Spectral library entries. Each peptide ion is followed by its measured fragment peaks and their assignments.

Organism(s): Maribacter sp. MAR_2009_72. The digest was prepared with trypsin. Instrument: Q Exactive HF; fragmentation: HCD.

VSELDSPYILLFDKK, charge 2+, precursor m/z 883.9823
129.102	46 = y1-H2O+
130.087	12 = y1-NH3+
136.076	59 = imm(Y)
147.113	25 = y1+
159.092	22
159.113	18 = a2+
169.097	31 = b2-H2O+
173.129	13
175.119	17
187.108	24 = b2+
199.072	20 = int SE-H2O
215.140	16
217.082	34 = int SE
275.207	30 = y2+
298.140	77 = b3-H2O+
316.150	43 = b3+
330.169	18 = int SEL
340.150	15
374.207	12 = int PYI
390.237	16 = y3+
445.194	18 = int SELD
510.260	18
511.258	24
537.305	31 = y4+
650.389	34 = y5+
722.350	12
763.472	40 = y6+
813.442	12
834.443	14 = y14++
866.455	13
876.554	15 = y7+
934.426	66
961.431	13
1033.494	22
1039.612	12 = y8+
1136.674	100 = y9+
1223.705	63 = y10+
1338.730	73 = y11+
1365.624	14
1451.817	27 = y12+
Assignment confidence: 0.99

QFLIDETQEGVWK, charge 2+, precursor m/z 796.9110
110.072	28
120.081	76 = imm(F)
129.102	64 = y1-H2O+
130.086	40 = y1-NH3+
136.076	83
147.113	44 = y1+
159.091	36 = imm(W)
175.120	54
186.087	51
231.113	48
248.139	49 = a2+
252.133	28
255.107	29
272.173	43
276.132	46 = b2+
333.191	52 = y2+
389.219	50 = b3+
427.194	27
485.286	39
489.281	28 = y4+
544.272	64
562.286	34
689.856	74
775.392	35
787.898	42 = p-H2O++
820.417	31
821.420	38
847.427	28 = b7+
887.531	30
888.484	35
958.576	31
976.465	37 = y8+
1007.496	52
1017.530	28
1073.591	39
1078.545	48
1091.502	100 = y9+
1204.585	66 = y10+
1206.602	67
1317.677	49 = y11+
Assignment confidence: 0.90

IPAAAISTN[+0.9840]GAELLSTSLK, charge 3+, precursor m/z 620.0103
129.102	34 = y1-H2O+
130.086	11 = y1-NH3+
136.076	36
147.113	23 = y1+
173.128	17 = int IS-CO
175.119	18
177.102	27
183.113	11 = int IS-H2O
199.180	18
201.087	13 = int AE
201.123	19 = int IS
228.134	18
240.135	16 = int PAA
311.172	33 = int PAAA
338.658	33
347.228	15 = y3+
371.190	13 = int GAEL
424.257	59 = b5+
448.276	22 = y4+
493.277	13
508.217	25
515.261	14
535.309	91 = y5+
537.340	40 = b6+
579.257	17
606.364	15 = b7-H2O+
612.309	69
639.348	18
648.392	100 = y6+
676.308	71
703.363	20
726.348	27
761.478	68 = y7+
790.355	20
867.456	25
872.507	12 = y8-H2O+
890.518	36 = y8+
897.466	17 = b10+
1097.548	31 = b12+
1133.602	11 = y11+
Assignment confidence: 0.95